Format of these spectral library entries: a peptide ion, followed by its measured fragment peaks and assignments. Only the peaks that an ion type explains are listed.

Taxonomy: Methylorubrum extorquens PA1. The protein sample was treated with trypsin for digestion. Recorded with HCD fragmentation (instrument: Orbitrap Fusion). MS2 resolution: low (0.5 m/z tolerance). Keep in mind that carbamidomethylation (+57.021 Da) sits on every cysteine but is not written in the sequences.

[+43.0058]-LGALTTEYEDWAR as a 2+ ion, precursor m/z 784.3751
129.15	14	a1
157.14	16	b1
214.20	66	b2
229.21	11	y2-NH3
246.17	8	y2
285.15	100	b3
398.26	23	b4
432.30	21	y3
481.28	10	b5-H2O
499.35	17	b5
547.20	23	y4
676.40	11	y5
839.50	49	y6
840.57	15	y6 13C
1069.50	29	y8
1070.64	11	y8 13C
1170.57	43	y9
1171.50	12	y9 13C
1283.57	11	y10
Assignment confidence: 0.90

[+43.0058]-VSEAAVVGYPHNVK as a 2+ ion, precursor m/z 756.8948
115.14	7	a1
129.14	6	y1-H2O
136.08	9	Y immonium
143.26	16	b1
147.15	13	y1
212.14	7	b2-H2O
246.17	9	y2
341.16	43	b3-H2O
359.11	47	b3
430.14	100	b4
431.10	27	b4 13C
501.32	63	b5
594.40	37	y5
595.43	16	y5 13C
600.37	24	b6
601.47	11	b6 13C
814.55	31	y7
913.65	31	y8
1012.64	13	y9
1083.64	10	y10
1154.66	7	y11
Assignment confidence: 0.90